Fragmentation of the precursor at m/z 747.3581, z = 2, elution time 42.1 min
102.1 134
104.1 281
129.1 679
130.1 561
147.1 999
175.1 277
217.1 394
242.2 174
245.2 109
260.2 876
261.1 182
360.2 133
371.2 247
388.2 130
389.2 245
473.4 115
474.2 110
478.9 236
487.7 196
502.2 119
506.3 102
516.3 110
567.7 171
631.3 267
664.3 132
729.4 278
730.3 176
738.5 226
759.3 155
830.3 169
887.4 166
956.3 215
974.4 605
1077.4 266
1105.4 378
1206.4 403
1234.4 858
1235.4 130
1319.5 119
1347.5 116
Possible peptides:
  MIDRDQAGSMELK (99%)
Calculated monoisotopic mass: 1492.7014 Da; Mass error: +0.2 ppm; Backbone bonds with an ion: 11 of 12; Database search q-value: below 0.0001; Precursor neutral mass: 1492.702 Da; Residues whose order the peaks leave open: M1-I2
Peak assignments: 129.1 y1-H2O | 147.1 y1 | 217.1 a2 | 242.2 y2-H2O | 245.2 b2 | 260.2 y2 | 360.2 b3 | 371.2 y3-H2O | 389.2 y3 | 487.7 b9^2 | 502.2 y4-H2O | 516.3 b4 | 567.7 y10^2 | 631.3 b5 | 664.3 y6 | 738.5 parent-H2O^2 | 759.3 b6 | 830.3 b7 | 887.4 b8 | 956.3 b9-H2O | 974.4 b9 | 1077.4 a10 | 1105.4 b10 | 1234.4 b11 | 1235.4 b11 iso1 | 1347.5 b12

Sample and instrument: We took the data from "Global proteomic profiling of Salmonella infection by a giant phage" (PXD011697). The sample is from Salmonella phage SPN3US. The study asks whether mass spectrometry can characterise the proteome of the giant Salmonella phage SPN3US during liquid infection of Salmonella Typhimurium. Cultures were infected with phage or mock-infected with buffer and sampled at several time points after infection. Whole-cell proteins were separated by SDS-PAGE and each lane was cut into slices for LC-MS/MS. Recorded for this sample: material: cells; medium: M9CA medium with glucose. Proteins were cut into peptides with trypsin. The mass spectrometer used for acquisition was Orbitrap Fusion Lumos. Fragment masses are of low resolution, good to about 0.5 m/z.